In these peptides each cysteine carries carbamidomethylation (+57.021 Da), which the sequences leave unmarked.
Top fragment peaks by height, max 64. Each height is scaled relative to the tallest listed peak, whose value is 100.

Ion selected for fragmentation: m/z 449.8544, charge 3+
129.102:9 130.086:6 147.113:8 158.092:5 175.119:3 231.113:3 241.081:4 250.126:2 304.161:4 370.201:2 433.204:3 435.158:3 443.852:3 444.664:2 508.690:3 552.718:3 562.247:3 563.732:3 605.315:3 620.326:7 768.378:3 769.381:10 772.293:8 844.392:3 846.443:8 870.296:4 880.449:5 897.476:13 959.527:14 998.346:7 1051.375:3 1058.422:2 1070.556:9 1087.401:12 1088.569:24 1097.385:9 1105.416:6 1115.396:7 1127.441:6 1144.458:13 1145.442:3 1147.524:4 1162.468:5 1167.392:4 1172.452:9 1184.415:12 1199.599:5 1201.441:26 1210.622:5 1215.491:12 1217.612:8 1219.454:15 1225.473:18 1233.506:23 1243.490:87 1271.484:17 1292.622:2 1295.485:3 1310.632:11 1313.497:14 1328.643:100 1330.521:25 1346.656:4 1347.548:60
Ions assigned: -
Likeliest peptide: unassigned

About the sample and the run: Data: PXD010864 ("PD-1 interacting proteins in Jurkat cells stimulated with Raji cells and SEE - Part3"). Organism of origin: Homo sapiens. Affinity purification-mass spectrometry of Twin-Strep-tagged PD-1 expressed in Jurkat T cells to define the PD-1 interactome after contact with Raji B cells, with or without PD-L1 and the superantigen SEE. Cells were lysed before or 2 and 5 min after contact, with untagged PD-1 Jurkat cells as specificity controls, in three biological replicates. The runs here are peak lists from data-dependent runs used for spectral library building. Experimental condition: strain: Jurkat T cells with Raji B cells; material: cell lysate; extract: Strep-Tactin affinity purification of PD-1 complexes. The proteins had been digested by trypsin. The peptides were measured on Orbitrap Fusion Lumos. Fragments with a clear isotope pattern were recalculated as singly charged ions.